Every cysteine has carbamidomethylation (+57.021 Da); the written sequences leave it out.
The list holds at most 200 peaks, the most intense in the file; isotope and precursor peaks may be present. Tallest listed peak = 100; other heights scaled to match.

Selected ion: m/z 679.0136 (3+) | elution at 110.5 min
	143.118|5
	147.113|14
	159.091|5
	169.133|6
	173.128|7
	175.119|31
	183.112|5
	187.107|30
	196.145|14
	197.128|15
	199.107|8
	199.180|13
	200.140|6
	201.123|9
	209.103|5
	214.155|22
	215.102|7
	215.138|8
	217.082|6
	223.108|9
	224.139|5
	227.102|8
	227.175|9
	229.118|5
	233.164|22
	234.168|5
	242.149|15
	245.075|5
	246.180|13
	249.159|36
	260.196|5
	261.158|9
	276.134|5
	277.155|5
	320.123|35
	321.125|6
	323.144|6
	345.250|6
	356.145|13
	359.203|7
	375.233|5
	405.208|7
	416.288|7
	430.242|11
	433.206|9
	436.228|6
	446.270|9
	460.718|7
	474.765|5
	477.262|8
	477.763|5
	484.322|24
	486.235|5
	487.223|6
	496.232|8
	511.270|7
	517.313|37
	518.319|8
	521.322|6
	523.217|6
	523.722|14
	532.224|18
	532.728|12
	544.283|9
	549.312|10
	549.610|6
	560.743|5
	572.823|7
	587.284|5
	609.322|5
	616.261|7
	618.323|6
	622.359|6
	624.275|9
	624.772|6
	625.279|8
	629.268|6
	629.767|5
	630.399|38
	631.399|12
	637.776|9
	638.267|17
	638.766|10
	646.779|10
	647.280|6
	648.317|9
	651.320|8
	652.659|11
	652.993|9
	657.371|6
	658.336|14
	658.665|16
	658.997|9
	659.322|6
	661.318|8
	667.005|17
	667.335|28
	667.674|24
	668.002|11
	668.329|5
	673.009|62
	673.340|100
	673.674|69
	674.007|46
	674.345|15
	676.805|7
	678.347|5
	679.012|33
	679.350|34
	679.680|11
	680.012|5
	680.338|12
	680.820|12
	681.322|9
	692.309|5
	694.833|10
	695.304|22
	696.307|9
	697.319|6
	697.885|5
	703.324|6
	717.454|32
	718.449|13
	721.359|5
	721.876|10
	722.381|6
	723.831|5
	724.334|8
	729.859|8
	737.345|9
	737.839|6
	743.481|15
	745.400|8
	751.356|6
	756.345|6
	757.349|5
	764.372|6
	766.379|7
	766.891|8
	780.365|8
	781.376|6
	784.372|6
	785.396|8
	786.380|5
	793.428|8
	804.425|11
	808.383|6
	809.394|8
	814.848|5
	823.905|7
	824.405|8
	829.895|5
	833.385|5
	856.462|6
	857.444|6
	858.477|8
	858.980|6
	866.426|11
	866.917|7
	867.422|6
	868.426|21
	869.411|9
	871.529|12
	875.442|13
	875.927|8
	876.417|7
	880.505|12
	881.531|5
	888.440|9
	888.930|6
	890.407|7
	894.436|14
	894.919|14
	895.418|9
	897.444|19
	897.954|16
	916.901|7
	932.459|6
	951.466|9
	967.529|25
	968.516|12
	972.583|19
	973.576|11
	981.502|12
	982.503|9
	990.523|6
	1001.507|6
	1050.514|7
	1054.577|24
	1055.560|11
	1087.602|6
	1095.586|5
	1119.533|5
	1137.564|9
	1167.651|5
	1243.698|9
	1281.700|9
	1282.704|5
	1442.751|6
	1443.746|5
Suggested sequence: QIFDVHGLDTQIIAASIR, carrying a calcium ion in place of two protons (+37.947 Da) at an undetermined site [very likely, 90%]
Taxon: Bacillus atrophaeus
Neutral mass: 2034.019 Da
Interpreted peaks:
- 175.119: y1
- 214.155: a2
- 224.139: b2-H2O
- 242.149: b2
- 375.233: y3
- 446.270: y4
- 517.313: y5
- 518.319: y5 M+1
- 523.217: b9-H2O(2+)
- 523.722: b9-NH3(2+)
- 532.224: b9(2+)
- 532.728: b9(2+) M+1
- 549.610: y15(3+)
- 630.399: y6
- 631.399: y6 M+1
- 637.776: b11-H2O(2+)
- 638.267: b11-NH3(2+)
- 638.766: b11-NH3(2+) M+1
- 646.779: b11(2+)
- 647.280: b11(2+) M+1
- 673.009: prec-H2O(3+)
- 673.340: prec-NH3(3+)
- 673.674: prec-NH3(3+) M+1
- 674.007: prec-NH3(3+) M+2
- 674.345: prec-NH3(3+) M+3
- 679.012: prec(3+)
- 679.350: prec(3+) M+1
- 679.680: prec(3+) M+2
- 680.012: prec(3+) M+3
- 697.885: y13(2+)
- 703.324: b12(2+)
- 743.481: y7
- 751.356: b13-NH3(2+)
- 786.380: b14-H2O(2+)
- 823.905: y15(2+)
- 824.405: y15(2+) M+1
- 871.529: y8
- 888.440: y16-H2O(2+)
- 888.930: y16-NH3(2+)
- 897.444: y16(2+)
- 972.583: y9
- 1087.602: y10

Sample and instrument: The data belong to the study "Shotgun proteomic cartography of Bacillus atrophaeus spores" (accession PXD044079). This one is from Bacillus atrophaeus ATCC 9372. Sample conditions: strain: ATCC 9372; material: spores; extract: SDS-PAGE single band, trypsin digest. Protease for the digest: trypsin. Tandem mass spectra were obtained on Q Exactive HF.